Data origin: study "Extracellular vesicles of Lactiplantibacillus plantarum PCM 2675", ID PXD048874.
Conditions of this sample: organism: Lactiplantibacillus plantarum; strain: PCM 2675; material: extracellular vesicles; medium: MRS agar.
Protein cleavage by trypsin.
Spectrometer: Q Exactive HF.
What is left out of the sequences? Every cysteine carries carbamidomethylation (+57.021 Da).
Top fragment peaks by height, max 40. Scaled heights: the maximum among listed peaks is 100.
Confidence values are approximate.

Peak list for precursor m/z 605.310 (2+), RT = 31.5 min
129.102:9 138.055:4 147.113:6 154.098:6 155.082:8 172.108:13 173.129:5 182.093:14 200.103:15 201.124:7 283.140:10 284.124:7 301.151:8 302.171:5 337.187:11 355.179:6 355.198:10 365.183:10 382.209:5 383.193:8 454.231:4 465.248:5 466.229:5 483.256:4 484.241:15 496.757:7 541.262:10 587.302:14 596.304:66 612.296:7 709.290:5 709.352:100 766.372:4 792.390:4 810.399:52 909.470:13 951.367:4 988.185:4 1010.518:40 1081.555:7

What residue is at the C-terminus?
The residue is lysine (K).

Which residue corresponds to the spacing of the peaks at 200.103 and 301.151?
The spacing of 101.048 matches threonine (T), whose residue mass is 101.048.

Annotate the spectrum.
y1-H2O	129.102
y1	147.113
a2	172.108
int TV-CO	173.129
b2-H2O	182.093
b2	200.103
int TV	201.124
b3-H2O	283.140
b3-NH3	284.124
b3	301.151
int TVT	302.171
y7^2	355.179
b4-H2O	382.209
b4-NH3	383.193
y4	454.231
b5-H2O	483.256
b5-NH3	484.241
y10-H2O^2	496.757
y5	541.262
parent-H2O^2	596.304
y6	612.296
y7	709.352
y8-H2O	792.390
y8	810.399
y9	909.470
y10	1010.518
y11	1081.555

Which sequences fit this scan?
QATVTPASGSYK
ID confidence: very high, 99%

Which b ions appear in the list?
b2 and b3.

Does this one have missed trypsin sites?
None were missed.

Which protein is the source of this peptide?
SH3 domain-containing protein (RI536_02785, A0AAW8VTB4, Lactiplantibacillus pentosus), residues 493 to 504 (not unique: other genes encoding it, 7).